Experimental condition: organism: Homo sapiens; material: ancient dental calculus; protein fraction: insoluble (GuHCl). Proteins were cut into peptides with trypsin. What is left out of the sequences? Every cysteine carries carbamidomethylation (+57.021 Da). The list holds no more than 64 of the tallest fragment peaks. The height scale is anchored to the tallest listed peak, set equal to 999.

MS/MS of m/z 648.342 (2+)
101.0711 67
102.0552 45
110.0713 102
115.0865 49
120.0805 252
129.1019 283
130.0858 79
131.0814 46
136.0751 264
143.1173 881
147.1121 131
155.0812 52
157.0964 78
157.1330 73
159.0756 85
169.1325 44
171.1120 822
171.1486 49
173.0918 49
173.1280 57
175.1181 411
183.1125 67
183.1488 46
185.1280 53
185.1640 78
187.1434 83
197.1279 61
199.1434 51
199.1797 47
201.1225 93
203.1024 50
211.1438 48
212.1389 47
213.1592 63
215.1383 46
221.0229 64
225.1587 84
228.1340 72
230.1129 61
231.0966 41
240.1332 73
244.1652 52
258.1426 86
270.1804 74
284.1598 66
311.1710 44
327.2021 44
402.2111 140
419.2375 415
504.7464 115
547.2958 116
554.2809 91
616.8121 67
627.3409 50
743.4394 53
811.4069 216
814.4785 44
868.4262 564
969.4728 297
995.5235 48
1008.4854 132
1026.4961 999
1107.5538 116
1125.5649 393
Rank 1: AVVGTGYTQPFR
Confidence: 99%
Theoretical neutral mass: 1294.6670 Da; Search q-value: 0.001
Ion assignments: 175.12 (y1), 419.24 (y3), 547.30 (y4), 811.41 (y6), 868.43 (y7), 969.47 (y8), 1026.50 (y9), 1125.56 (y10), 171.11 (b2), 270.18 (b3), 327.20 (b4), 402.21 (y3-NH3), 1008.49 (y9-H2O), 504.75 (y9-H2O 2+), 1107.55 (y10-H2O), 554.28 (y10-H2O 2+), 143.12 (a2), 129.10 (int. VG-CO), 131.08 (int. GT-CO), 157.10 (int. VG), 159.08 (int. GT), 171.15 (int. VV-CO), 199.14 (int. VV), 230.11 (int. TQ), 240.13 (int. VGT-H2O), 258.14 (int. VGT), 101.07 (imm(Q)), 120.08 (imm(F)), 136.08 (imm(Y))